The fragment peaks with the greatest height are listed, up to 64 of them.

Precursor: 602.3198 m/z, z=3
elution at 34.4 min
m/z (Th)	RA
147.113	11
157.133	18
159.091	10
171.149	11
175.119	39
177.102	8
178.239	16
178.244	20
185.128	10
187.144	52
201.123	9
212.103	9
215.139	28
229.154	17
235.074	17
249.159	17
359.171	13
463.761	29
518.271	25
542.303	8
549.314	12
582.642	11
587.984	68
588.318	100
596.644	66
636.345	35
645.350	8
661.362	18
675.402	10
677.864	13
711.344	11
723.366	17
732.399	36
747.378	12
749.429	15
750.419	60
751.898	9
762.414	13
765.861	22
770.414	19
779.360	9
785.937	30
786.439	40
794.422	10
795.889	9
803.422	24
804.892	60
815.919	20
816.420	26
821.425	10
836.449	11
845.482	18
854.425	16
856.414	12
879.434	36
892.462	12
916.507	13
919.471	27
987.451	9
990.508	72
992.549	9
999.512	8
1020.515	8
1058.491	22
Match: [Carbamyl]-RASALIDRPAPYFER
How sure: fair
Precursor neutral mass: 1803.938 Da
Fragment annotation: {"596.644": "parent-NH3+++", "175.119": "y1", "879.434": "y7", "463.761": "b8++", "816.420": "b14++ isotope", "518.271": "y8++", "803.422": "y14++", "815.919": "b14++", "770.414": "b7", "677.864": "b12++", "711.344": "y5", "794.422": "y14-H2O++", "542.303": "b5"}

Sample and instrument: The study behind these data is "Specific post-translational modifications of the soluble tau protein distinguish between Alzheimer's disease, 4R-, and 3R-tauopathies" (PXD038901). Organism(s): Homo sapiens. Digest: trypsin. Tandem mass spectra were obtained on Orbitrap Fusion Lumos by means of HCD fragmentation.